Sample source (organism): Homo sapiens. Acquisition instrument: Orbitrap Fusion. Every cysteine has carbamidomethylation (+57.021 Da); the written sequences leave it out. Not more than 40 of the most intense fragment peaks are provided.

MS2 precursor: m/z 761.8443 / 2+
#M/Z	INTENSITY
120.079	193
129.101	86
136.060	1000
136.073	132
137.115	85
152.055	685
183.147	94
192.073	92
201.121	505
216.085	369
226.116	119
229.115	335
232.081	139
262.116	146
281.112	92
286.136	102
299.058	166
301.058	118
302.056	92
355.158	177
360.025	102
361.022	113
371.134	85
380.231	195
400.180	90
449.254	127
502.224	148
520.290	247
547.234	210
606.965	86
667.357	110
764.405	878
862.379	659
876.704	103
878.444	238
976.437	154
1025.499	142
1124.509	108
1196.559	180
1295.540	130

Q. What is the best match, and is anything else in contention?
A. {"VEGNFNPFAS(ph)PQK(+8)": "confident, 99%"}

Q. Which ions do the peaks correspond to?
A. 764.405 [y7-H3PO4+], 862.379 [y7+], 201.121 [a2+], 229.115 [b2+], 520.290 [y5-H3PO4+], 878.444 [y8-H3PO4+], 547.234 [b5+], 380.231 [y3+], 120.079 [Imm-F], 1196.559 [y11-H3PO4+], 976.437 [b9+], 262.116 [int. NF], 1025.499 [y9-H3PO4+], 449.254 [y4-H3PO4+], 226.116 [int. PQ], 667.357 [y6-H3PO4+], 286.136 [b3+], 400.180 [b4+], 137.115 [y1-H2O+]

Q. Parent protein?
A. Protein ILRUN (ILRUN, Q9H6K1), residues 206 to 218.